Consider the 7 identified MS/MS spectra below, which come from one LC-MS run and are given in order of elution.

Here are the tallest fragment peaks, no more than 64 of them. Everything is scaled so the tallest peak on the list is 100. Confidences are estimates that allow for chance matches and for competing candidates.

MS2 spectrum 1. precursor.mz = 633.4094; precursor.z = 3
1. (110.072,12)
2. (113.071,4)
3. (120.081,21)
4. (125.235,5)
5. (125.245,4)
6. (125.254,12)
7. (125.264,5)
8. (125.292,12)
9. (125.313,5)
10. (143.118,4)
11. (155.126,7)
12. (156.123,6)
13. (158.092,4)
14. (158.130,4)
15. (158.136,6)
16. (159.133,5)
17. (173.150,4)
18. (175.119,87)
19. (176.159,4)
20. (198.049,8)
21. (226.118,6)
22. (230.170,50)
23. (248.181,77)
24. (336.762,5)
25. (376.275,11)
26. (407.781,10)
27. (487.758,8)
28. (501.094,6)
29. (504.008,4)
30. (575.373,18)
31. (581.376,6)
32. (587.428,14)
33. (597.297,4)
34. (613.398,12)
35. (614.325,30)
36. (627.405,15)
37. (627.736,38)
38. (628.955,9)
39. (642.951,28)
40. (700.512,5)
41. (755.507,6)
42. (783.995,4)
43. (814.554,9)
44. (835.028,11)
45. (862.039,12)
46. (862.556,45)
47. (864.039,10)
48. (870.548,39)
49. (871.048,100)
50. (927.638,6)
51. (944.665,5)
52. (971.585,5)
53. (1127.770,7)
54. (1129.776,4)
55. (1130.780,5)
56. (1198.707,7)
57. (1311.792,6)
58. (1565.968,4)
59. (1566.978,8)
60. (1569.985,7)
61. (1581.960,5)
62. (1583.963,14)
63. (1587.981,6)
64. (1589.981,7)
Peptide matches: {"(+229.16)-K(+229.16)INIK(+229.16)PQVDR": 0.99}
Mods: a TMT 6/10/11-plex tag on the N-terminus, a TMT 6/10/11-plex tag on K1 and a TMT 6/10/11-plex tag on K5 | Precursor error: -0.9 ppm | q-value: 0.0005 | From protein: Adenosylhomocysteinase (LOC115557320, A0A8C5FCP0) | Order not shown by the fragments: P6-Q7, V8-D9
Peak annotations:
175.119 y1 +R
614.325 y5
971.585 y6 +K(+229.16)
1198.707 y8 +NI
1311.792 y9 +I
587.428 b1 +(+229.16)-K(+229.16)
700.512 b2 +I
814.554 b3 +N
407.781 b3++
927.638 b4 +I
642.951 b5++ +K(+229.16)
755.507 b7++ +PQ
862.556 b9++ +VD
158.092 y1-NH3
597.297 y5-NH3
627.405 prec-H2O+++
627.736 prec-NH3+++
230.170 whole tag

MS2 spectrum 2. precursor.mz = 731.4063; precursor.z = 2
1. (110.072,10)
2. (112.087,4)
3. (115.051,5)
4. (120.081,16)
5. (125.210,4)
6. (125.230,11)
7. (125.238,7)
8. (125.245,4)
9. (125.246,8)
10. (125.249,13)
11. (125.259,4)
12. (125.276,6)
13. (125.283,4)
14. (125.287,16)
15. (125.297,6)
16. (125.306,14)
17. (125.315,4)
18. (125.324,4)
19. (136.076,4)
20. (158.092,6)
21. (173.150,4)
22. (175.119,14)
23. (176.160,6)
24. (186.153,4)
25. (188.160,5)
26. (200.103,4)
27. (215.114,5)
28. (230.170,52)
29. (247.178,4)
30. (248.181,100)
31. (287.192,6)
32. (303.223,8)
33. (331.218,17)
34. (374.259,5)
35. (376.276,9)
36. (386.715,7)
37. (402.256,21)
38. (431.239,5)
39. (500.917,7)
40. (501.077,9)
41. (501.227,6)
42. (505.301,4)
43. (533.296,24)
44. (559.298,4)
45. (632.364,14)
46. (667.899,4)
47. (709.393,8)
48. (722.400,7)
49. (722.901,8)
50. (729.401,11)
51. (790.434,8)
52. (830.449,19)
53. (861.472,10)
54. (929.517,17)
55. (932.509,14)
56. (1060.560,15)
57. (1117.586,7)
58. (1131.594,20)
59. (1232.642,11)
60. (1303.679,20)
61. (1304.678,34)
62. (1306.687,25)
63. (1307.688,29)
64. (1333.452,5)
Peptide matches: {"(+229.16)-TAMVTGAAQGIGR": 0.99}
Mods: a TMT 6/10/11-plex tag on the N-terminus | Precursor error: +0.6 ppm | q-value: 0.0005 | From protein: 15-hydroxyprostaglandin dehydrogenase [NAD(+)] (zgc:56585, A0A8C4Z8I1) | Order not shown by the fragments: I11-G12
Peak annotations:
175.119 y1 +R
729.401 y8
830.449 y9 +T
929.517 y10 +V
1131.594 y12 +AM
331.218 b1 +(+229.16)-T
402.256 b2 +A
533.296 b3 +M
632.364 b4 +V
790.434 b6 +TG
861.472 b7 +A
932.509 b8 +A
1060.560 b9 +Q
1117.586 b10 +G
158.092 y1-NH3
215.114 y2-NH3
303.223 a1
374.259 a2
505.301 a3
722.400 prec-H2O++
200.103 internal GAA
112.087 imm R-NH3
230.170 whole tag
722.901 prec-H2O++ M+1

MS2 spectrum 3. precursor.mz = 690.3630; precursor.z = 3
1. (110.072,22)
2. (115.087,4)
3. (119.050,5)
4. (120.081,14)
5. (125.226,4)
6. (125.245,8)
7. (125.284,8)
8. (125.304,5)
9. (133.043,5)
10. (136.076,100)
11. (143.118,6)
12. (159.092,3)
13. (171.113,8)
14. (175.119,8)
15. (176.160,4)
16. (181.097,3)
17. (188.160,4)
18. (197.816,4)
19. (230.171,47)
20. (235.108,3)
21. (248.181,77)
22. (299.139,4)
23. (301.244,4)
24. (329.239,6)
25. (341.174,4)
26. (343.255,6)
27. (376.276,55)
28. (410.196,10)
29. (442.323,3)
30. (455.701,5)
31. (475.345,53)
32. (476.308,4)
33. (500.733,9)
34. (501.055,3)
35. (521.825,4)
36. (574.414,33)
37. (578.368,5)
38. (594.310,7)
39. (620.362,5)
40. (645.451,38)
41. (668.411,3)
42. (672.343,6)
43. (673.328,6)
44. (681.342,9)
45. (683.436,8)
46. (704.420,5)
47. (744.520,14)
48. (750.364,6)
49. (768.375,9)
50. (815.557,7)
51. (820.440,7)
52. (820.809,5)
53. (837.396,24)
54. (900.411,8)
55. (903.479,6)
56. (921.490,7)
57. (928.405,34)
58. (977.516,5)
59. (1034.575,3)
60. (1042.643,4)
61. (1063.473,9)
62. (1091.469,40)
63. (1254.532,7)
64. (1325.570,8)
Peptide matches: {"(+229.16)-YGSGSSC(+57.02)YYAVAVVK(+229.16)": 0.99}
Mods: a TMT 6/10/11-plex tag on the N-terminus, carbamidomethylation on C7 and a TMT 6/10/11-plex tag on K15 | Precursor error: -1.6 ppm | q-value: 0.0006 | Order not shown by the fragments: Y1-G4
Peak annotations:
376.276 y1 +K(+229.16)
475.345 y2 +V
574.414 y3 +V
645.451 y4 +A
744.520 y5 +V
815.557 y6 +A
594.310 b4
681.342 b5 +S
768.375 b6 +S
928.405 b7 +C(+57.02)
1091.469 b8 +Y
1254.532 b9 +Y
1325.570 b10 +A
750.364 b6-H2O
900.411 a7
1063.473 a8
143.118 internal AV-CO
171.113 internal AV
235.108 internal YA
133.043 imm C(cam)
136.076 imm Y
230.171 whole tag

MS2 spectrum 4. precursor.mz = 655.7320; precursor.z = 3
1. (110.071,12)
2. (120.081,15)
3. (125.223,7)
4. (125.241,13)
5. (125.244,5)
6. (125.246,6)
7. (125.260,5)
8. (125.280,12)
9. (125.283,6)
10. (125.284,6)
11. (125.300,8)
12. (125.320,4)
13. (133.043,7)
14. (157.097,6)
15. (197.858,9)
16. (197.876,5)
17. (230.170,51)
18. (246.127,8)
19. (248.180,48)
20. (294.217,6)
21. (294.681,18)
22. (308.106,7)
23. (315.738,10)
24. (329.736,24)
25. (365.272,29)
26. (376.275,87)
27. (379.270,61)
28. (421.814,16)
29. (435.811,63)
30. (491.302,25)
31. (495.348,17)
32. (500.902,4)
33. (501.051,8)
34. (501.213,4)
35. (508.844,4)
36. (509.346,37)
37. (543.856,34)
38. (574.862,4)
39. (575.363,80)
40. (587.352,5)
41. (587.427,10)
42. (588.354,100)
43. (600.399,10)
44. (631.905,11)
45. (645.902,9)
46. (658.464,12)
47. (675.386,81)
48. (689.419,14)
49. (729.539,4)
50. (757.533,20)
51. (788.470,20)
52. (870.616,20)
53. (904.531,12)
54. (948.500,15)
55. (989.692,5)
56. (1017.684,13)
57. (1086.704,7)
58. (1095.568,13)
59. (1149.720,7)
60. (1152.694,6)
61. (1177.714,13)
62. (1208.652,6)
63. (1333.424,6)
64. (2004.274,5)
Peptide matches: {"(+229.16)-K(+229.16)AVLFC(+57.02)ISPDK(+229.16)": 0.99}
Mods: a TMT 6/10/11-plex tag on the N-terminus, a TMT 6/10/11-plex tag on K1, carbamidomethylation on C6 and a TMT 6/10/11-plex tag on K11 | Precursor error: +0.2 ppm | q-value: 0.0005 | Order not shown by the fragments: none
Peak annotations:
376.275 y1 +K(+229.16)
491.302 y2 +D
588.354 y3 +P
294.681 y3++
675.386 y4 +S
788.470 y5 +I
948.500 y6 +C(+57.02)
1095.568 y7 +F
1208.652 y8 +L
587.427 b1 +(+229.16)-K(+229.16)
294.217 b1++
658.464 b2 +A
329.736 b2++
757.533 b3 +V
379.270 b3++
870.616 b4 +L
435.811 b4++
1017.684 b5 +F
509.346 b5++
1177.714 b6 +C(+57.02)
645.902 b7++ +I
689.419 b8++ +S
729.539 a3
989.692 a5
1149.720 a6
308.106 internal FC(+57.02)
120.081 imm F
133.043 imm C(cam)
230.170 whole tag

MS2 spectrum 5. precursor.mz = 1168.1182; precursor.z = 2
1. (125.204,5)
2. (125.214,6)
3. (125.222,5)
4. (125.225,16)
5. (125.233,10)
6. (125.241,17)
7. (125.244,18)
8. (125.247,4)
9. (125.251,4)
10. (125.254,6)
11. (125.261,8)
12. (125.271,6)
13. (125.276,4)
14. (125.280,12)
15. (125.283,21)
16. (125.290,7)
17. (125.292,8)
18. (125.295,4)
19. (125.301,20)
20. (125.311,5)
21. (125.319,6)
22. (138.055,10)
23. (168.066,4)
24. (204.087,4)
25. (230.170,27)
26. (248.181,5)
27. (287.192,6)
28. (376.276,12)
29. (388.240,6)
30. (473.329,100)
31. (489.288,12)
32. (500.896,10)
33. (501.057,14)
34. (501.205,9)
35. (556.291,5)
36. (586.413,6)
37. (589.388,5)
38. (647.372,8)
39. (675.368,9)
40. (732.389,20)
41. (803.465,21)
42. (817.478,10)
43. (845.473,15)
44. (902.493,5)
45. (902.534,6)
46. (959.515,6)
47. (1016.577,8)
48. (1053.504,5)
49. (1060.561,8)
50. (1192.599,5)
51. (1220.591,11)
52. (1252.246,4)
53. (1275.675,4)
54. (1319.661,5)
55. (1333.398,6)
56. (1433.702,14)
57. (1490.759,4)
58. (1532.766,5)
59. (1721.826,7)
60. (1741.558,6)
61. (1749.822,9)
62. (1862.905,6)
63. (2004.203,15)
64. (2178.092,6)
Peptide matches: {"(+229.16)-GTTWGLGGTC(+57.02)VNVGC(+57.02)IPK(+229.16)": 0.99}
Mods: a TMT 6/10/11-plex tag on the N-terminus, carbamidomethylation on C10, carbamidomethylation on C15 and a TMT 6/10/11-plex tag on K18 | Precursor error: -0.5 ppm | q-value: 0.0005 | Order not shown by the fragments: G14-C15
Peak annotations:
376.276 y1 +K(+229.16)
473.329 y2 +P
586.413 y3 +I
803.465 y5 +GC(+57.02)
902.534 y6 +V
1016.577 y7 +N
1275.675 y9 +C(+57.02)V
1490.759 y12 +GGT
287.192 b1 +(+229.16)-G
388.240 b2 +T
489.288 b3 +T
675.368 b4 +W
732.389 b5 +G
845.473 b6 +L
902.493 b7 +G
959.515 b8 +G
1060.561 b9 +T
1220.591 b10 +C(+57.02)
1319.661 b11 +V
1433.702 b12 +N
1532.766 b13 +V
1749.822 b15 +GC(+57.02)
1862.905 b16 +I
647.372 a4
817.478 a6
1192.599 a10
1721.826 a15
230.170 whole tag

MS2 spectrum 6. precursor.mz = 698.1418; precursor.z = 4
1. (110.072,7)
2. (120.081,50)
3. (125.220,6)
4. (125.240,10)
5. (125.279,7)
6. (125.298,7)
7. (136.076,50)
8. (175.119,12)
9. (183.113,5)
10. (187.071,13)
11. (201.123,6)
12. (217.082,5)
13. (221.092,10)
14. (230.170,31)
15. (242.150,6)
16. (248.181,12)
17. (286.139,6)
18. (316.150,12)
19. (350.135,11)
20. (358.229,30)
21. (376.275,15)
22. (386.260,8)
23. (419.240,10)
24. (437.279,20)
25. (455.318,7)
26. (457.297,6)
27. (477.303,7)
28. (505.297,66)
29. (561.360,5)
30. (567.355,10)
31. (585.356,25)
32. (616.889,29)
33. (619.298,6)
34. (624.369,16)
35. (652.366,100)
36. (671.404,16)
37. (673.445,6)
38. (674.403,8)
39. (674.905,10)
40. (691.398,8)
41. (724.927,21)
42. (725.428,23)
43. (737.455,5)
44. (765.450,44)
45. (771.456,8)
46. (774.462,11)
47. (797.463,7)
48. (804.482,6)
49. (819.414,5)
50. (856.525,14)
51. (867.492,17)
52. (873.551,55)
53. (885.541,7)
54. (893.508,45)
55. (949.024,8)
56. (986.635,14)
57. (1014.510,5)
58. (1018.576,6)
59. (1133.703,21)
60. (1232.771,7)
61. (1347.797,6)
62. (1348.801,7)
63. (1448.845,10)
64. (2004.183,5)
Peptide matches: {"(+229.16)-QFFIQYGEVTDVFIPK(+229.16)PFR": 0.99}
Mods: a TMT 6/10/11-plex tag on the N-terminus and a TMT 6/10/11-plex tag on K16 | Precursor error: +0.8 ppm | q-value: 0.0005 | From protein: TAR DNA-binding protein 43 (tardbpb, A0A8C4ZNW3) | Order not shown by the fragments: G7-E8, P15-K16, P17-F18
Peak annotations:
175.119 y1 +R
419.240 y3 +PF
873.551 y5 +PK(+229.16)
437.279 y5++
986.635 y6 +I
1133.703 y7 +F
567.355 y7++
1232.771 y8 +V
616.889 y8++
1347.797 y9 +D
674.403 y9++
1448.845 y10 +T
724.927 y10++
774.462 y11++ +V
867.492 y13++ +GE
949.024 y14++ +Y
358.229 b1 +(+229.16)-Q
505.297 b2 +F
652.366 b3 +F
765.450 b4 +I
893.508 b5 +Q
856.525 y5-NH3
477.303 a2
624.369 a3
737.455 a4
183.113 internal VT-H2O
187.071 internal GE
201.123 internal VT
217.082 internal TD
221.092 internal YG
242.150 internal IQ
286.139 internal GEV
316.150 internal VTD
350.135 internal YGE
455.318 internal PK(+229.16)
120.081 imm F
136.076 imm Y
230.170 whole tag
674.905 y9++ M+1
725.428 y10++ M+1
1348.801 y9 M+1

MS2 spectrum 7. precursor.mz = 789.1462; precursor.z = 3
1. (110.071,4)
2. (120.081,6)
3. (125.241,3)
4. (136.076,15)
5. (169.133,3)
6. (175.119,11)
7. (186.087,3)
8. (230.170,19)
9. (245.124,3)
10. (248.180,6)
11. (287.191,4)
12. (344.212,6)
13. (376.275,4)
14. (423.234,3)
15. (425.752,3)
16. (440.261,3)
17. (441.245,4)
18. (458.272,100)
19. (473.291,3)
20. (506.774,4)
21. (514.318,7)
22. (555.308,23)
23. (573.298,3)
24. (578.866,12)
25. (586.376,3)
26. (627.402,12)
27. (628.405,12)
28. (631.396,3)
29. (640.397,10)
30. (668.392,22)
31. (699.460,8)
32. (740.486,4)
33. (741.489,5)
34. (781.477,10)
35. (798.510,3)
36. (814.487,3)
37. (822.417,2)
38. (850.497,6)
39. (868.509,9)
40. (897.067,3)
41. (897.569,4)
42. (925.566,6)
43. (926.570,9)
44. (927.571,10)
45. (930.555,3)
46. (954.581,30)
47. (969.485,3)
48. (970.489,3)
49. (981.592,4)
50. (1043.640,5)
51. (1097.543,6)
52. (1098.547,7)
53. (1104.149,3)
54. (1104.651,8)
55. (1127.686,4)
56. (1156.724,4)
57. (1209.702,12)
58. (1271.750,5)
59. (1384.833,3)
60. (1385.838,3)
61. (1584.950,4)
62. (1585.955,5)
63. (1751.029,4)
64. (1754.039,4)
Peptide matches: {"(+229.16)-GGPNIISLLDIIK(+229.16)DPVSR": 0.99}
Mods: a TMT 6/10/11-plex tag on the N-terminus and a TMT 6/10/11-plex tag on K13 | Precursor error: +0.9 ppm | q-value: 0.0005 | From protein: Casein kinase II subunit alpha-like (LOC115545522, A0A8C5C8Y3) | Order not shown by the fragments: P3-N4, P15-S17
Peak annotations:
175.119 y1 +R
458.272 y4 +PVS
573.298 y5 +D
930.555 y6 +K(+229.16)
1043.640 y7 +I
1156.724 y8 +I
578.866 y8++
1271.750 y9 +D
1384.833 y10 +L
1584.950 y12 +SL
287.191 b1 +(+229.16)-G
344.212 b2 +G
555.308 b4 +PN
668.392 b5 +I
781.477 b6 +I
868.509 b7 +S
981.592 b8 +L
1209.702 b10 +LD
897.067 b13++ +IIK(+229.16)
954.581 b14++ +D
245.124 y2-NH3
440.261 y4-H2O
441.245 y4-NH3
850.497 b7-H2O
640.397 a5
473.291 internal K(+229.16)D
586.376 internal IK(+229.16)D
699.460 internal DIIK(+229.16)
230.170 whole tag
897.569 b13++ M+1
1385.838 y10 M+1
1585.955 y12 M+1
Likely interfering peptide: (+229.16)-QGVLLGQYLGAFSLM(+15.99)DTFR (3+, m/z 787.75): y3 423.234, b3 514.318, b4 627.402, b5 740.486, b7 925.566

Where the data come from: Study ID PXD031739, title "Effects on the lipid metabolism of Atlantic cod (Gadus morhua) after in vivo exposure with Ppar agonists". Sample source (organism): Gadus morhua. Sample conditions: material: liver. Enzyme used for proteolysis: trypsin. How were the spectra acquired? On Q Exactive, using HCD.